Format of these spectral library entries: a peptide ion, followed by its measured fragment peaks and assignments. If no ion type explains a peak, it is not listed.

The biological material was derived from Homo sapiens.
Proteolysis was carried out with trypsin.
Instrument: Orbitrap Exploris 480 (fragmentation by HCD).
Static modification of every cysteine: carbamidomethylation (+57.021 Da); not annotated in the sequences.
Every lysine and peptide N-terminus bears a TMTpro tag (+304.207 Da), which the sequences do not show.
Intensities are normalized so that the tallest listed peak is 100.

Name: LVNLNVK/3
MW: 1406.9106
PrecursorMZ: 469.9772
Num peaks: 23
186.124 8 internal-VN-CO
200.139 6 internal-NL-CO
214.119 5 internal-VN
228.134 7 internal-NL
305.214 25 cleaved tag
390.303 20 a1
418.298 100 b1
434.294 1 y1-NH3
451.320 81 y1
489.372 6 a2
517.367 57 b2
532.378 2 y2-H2O
550.388 21 y2
603.415 11 a3
631.409 90 b3
647.404 14 y3-NH3
664.431 10 y3
716.498 4 a4
744.494 11 b4
760.488 1 y4-NH3
830.542 1 a5
841.511 2 b5-NH3
858.536 6 b5
Probability correct: 99%

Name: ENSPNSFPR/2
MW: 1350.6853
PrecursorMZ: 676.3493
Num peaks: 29
112.087 22 imm. R-NH3
120.081 54 imm. F
158.092 25 y1-NH3
175.119 65 y1
255.145 100 y2-NH3
272.172 92 y2
281.124 27 internal-NSP-H2O
299.135 33 internal-NSP
305.214 35 cleaved tag
402.213 13 y3-NH3
406.262 16 a1
419.240 19 y3
434.256 38 b1
446.202 10 internal-PNSF
506.271 24 y4
548.300 32 b2
603.289 20 y5-NH3
607.337 16 a3
617.321 18 b3-H2O
635.331 84 b3
700.342 15 y6-NH3
717.368 50 y6
804.399 24 y7
846.426 18 b5
901.416 21 y8-NH3
905.462 10 a6
915.448 20 b6-H2O
918.442 72 y8
933.458 26 b6
Probability correct: 99%

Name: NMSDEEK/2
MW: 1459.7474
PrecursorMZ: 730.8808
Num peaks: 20
305.214 60 cleaved tag
391.262 20 a1
419.257 98 b1
451.319 65 y1
522.303 23 a2
550.298 41 b2
562.351 6 y2-H2O
580.362 39 y2
609.334 10 a3
637.329 23 b3
691.395 16 y3-H2O
709.405 57 y3
752.356 100 b4
824.431 22 y4
853.403 15 a5
881.399 47 b5
911.463 36 y5
982.446 14 a6
1010.441 47 b6
1042.505 26 y6
Probability correct: 99%

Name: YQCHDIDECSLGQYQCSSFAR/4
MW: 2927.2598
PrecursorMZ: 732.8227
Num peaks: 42
110.071 15 imm. H
120.081 6 imm. F
136.076 69 imm. Y
158.092 6 y1-NH3
173.128 5 internal-SL-CO
175.119 21 y1
186.087 12 internal-GQ
201.123 5 internal-SL
229.130 5 y2-NH3
245.077 4 internal-DE
246.156 8 y2
248.070 4 internal-CS
292.129 8 internal-QY
376.198 4 y3-NH3
393.224 8 y3
419.187 8 y7-H2O²⁺
447.217 8 b4²⁺
468.278 8 b1
480.256 14 y4
504.730 100 b5²⁺
561.272 34 b6²⁺
567.289 31 y5
596.336 13 b2
609.780 4 b7-H2O²⁺
618.785 100 b7²⁺
683.307 58 b8²⁺
727.319 60 y6
728.373 4 a3
756.367 16 b3
763.322 20 b9²⁺
797.833 27 b10-H2O²⁺
806.838 12 b10²⁺
837.367 5 y7-H2O
838.351 16 y7-NH3
855.378 39 y7
893.426 8 b4
1008.453 11 b5
1018.441 33 y8
1146.500 6 y9
1186.496 8 y10-NH3
1203.522 14 y10
1236.565 4 b7
Probability correct: 99%

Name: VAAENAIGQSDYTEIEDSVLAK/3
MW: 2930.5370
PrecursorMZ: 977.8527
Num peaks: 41
136.076 18 imm. Y
186.087 14 internal-NA
203.066 4 internal-SD
215.139 6 internal-EI-CO
231.097 10 internal-TE
243.134 7 internal-EI
247.107 6 internal-YT-H2O
265.118 4 internal-YT
273.119 4 internal-GQS
299.171 5 internal-NAI
305.214 9 cleaved tag
331.125 3 internal-QSD
344.181 3 internal-TEI
366.129 3 internal-SDY
376.288 7 a1
388.146 10 internal-GQSD
404.282 28 b1
451.319 70 y1
467.176 3 internal-SDYT
475.319 21 b2
522.356 79 y2
546.357 24 b3
635.440 70 y3
675.399 33 b4
734.509 12 y4
761.448 3 a5
789.442 41 b5
821.540 12 y5
832.484 9 a6
860.478 100 b6
936.568 11 y6
945.568 7 a7
956.538 5 b7-NH3
973.563 78 b7
1030.584 20 b8
1047.606 7 y7-H2O
1065.610 12 y7
1158.643 18 b9
1178.695 4 y8
1245.676 4 b10
1360.702 10 b11
Probability correct: 99%